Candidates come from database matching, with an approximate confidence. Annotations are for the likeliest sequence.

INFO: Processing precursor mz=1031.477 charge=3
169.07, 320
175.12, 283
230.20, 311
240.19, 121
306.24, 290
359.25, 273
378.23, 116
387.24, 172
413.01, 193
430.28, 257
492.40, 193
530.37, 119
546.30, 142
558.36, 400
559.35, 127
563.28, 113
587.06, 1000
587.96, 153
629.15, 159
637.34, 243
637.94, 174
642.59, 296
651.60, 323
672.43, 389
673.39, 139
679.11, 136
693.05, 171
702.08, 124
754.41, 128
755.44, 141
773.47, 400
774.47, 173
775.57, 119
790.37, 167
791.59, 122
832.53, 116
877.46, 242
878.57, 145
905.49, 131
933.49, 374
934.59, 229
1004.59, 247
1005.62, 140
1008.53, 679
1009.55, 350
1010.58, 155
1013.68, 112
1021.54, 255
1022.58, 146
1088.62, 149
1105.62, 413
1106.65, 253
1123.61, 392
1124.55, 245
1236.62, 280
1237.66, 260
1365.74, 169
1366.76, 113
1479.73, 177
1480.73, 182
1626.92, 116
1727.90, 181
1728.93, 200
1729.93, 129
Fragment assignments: 175.12 y1, 306.24 y2, 563.28 y4, 790.37 y6, 877.46 y7, 1008.53 y8, 1123.61 y9, 1236.62 y10, 1479.73 y12, 1626.92 y13, 359.25 b1, 430.28 b2, 558.36 b3, 672.43 b4, 773.47 b5, 933.49 b6, 1004.59 b7, 546.30 y4-NH3, 755.44 b5-H2O, 530.37 a3, 905.49 a6, 1365.74 y11 or b10, 1727.90 y14 or b13, 559.35 b3 M+1, 673.39 b4 M+1, 774.47 b5 M+1, 878.57 y7 M+1, 934.59 b6 M+1, 1005.62 b7 M+1, 1009.55 y8 M+1, 1124.55 y9 M+1, 1237.66 y10 M+1, 1480.73 y12 M+1
Interpretation: (+229.16)-EAQNTC(+57.02)AM(+15.99)LTTFNEIDMSNIQEMR (90%)
Modifications: a TMT 6/10/11-plex tag on the N-terminus, carbamidomethylation on C6 and oxidation on M8
Elemental formula: C123[13C]4H207N34[15N]O46S4
Calculated monoisotopic mass: 3091.3922 Da
Share of listed intensity explained: 55%
Cleavages seen: 17 of 23
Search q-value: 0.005
Protein's organism: Homo sapiens
Precursor neutral mass: 3091.409 Da
Stretches of unproven order: M8-T11, N13-E14, N19-I20, Q21-E22

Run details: The sample comes from Homo sapiens. Protease for the digest: trypsin. Acquired on Orbitrap Fusion with HCD. Expect fragment mass errors of up to 0.5 m/z.